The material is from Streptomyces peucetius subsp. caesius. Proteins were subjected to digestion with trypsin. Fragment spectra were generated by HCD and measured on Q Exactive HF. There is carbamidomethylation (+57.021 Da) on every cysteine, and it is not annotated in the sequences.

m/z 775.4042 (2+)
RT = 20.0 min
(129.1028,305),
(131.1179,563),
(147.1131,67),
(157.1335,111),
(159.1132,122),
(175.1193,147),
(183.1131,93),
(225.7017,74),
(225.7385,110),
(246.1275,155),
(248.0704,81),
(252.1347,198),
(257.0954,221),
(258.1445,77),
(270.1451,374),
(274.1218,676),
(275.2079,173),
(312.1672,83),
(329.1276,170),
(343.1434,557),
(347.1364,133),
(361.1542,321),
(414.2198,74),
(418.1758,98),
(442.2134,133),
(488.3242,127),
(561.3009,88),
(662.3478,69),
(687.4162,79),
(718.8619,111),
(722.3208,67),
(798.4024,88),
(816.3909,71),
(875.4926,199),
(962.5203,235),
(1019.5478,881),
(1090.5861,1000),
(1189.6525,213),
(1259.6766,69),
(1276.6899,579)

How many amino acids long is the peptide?
15 amino acid residues.

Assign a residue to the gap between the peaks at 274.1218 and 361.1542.
The gap is 87.0324, which matches serine (S), residue mass 87.0320.

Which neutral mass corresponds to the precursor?
Using (m/z − 1.00728) × 2, the mass is 1548.794 Da.

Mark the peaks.
y1 147.1131
y2 275.2079
y4 488.3242
y6 687.4162
y8 875.4926
y9 962.5203
y10 1019.5478
y11 1090.5861
y12 1189.6525
y13 1276.6899
y14^2+ 718.8619
b2 274.1218
b3 361.1542
y1-H2O 129.1028
b3-H2O 343.1434
b4-H2O 442.2134
a2 246.1275
int(CS) 248.0704
int(SVA) 258.1445
int(CSV-H2O) 329.1276
int(CSV) 347.1364
int(CSVA) 418.1758

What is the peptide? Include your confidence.
#1 LCSVAGSTSAQNVKK (prob. 99%)

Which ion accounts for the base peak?
m/z 1090.5861 is assigned as y11, that is, the last 11 residues (AGSTSAQNVKK), charge 1+.